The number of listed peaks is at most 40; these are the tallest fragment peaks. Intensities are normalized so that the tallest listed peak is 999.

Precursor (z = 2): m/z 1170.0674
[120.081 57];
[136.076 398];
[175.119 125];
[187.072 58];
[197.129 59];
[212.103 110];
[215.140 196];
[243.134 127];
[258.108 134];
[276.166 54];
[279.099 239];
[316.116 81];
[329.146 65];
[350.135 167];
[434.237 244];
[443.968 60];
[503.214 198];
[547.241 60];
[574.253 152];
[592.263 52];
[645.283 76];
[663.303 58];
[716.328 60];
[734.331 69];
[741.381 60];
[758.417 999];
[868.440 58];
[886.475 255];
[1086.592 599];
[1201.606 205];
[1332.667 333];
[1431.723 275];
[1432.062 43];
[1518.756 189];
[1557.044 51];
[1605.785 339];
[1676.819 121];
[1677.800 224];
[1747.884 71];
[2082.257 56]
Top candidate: ELYDAAASSVMDSIQPNISATR
Estimated confidence: 99%
Calculated mass: 2338.1111 Da; Precursor mass error: +3.9 ppm; Intensity explained: 89%; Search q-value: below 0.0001; Protein match: Alpha-1,4 glucan phosphorylase (HMPREF9195_00355, A0AA87NN68); Neutral mass: 2338.120 Da; Order not fixed by the main ion series: E1-L2, Y3-A5, S13-I14, P16-I18, S19-A20
Peak annotations:
[120.081 57] = none;
[136.076 398] = immonium Y;
[175.119 125] = y1;
[187.072 58] = DA internal;
[197.129 59] = none;
[212.103 110] = PN internal;
[215.140 196] = a2;
[243.134 127] = b2;
[258.108 134] = DAA internal;
[276.166 54] = y2;
[279.099 239] = YD internal;
[316.116 81] = none;
[329.146 65] = DAAA internal;
[350.135 167] = YDA internal;
[434.237 244] = y4;
[443.968 60] = none;
[503.214 198] = b4-H2O;
[547.241 60] = none;
[574.253 152] = b5-H2O;
[592.263 52] = b5;
[645.283 76] = b6-H2O;
[663.303 58] = b6;
[716.328 60] = b7-H2O;
[734.331 69] = b7;
[741.381 60] = y7-NH3;
[758.417 999] = y7;
[868.440 58] = none;
[886.475 255] = y8;
[1086.592 599] = y10;
[1201.606 205] = y11;
[1332.667 333] = y12;
[1431.723 275] = y13;
[1432.062 43] = none;
[1518.756 189] = y14;
[1557.044 51] = none;
[1605.785 339] = y15;
[1676.819 121] = y16;
[1677.800 224] = none;
[1747.884 71] = y17;
[2082.257 56] = none

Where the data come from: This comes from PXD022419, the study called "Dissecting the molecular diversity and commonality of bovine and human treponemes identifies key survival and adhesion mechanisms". Sample details: material: cell pellet. The protease here was trypsin. Measurements were performed with Q Exactive as the instrument.